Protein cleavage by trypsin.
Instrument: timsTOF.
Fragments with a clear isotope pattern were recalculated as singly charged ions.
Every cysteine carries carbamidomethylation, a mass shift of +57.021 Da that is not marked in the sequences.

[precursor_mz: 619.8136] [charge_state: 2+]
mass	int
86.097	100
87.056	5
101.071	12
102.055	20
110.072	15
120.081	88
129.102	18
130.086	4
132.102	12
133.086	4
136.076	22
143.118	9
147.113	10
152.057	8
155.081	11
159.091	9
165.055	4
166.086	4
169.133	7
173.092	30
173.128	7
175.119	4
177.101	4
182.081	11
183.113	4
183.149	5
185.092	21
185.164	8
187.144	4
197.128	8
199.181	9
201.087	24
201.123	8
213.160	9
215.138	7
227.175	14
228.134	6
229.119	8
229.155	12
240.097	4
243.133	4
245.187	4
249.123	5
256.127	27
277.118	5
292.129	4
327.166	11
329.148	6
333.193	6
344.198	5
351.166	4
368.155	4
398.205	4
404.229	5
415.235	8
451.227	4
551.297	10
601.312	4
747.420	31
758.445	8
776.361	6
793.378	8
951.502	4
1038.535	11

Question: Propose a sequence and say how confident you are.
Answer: AESGFPVFAWK
Confidence: 99%

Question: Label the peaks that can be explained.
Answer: 102.055 -> immonium E, 120.081 -> immonium F, 129.102 -> y1-H2O+, 130.086 -> y1-NH3+, 147.113 -> y1+, 159.091 -> immonium W, 173.092 -> a2+, 201.087 -> b2+, 292.129 -> int. SGF, 333.193 -> y2+, 344.198 -> int. FPV, 404.229 -> y3+, 415.235 -> int. PVFA, 551.297 -> y4+, 601.312 -> int. PVFAW, 747.420 -> y6+, 951.502 -> y8+, 1038.535 -> y9+

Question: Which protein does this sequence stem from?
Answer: Putative adenosylhomocysteinase 3 (Ahcyl2, Q68FL4), residues 274 to 284.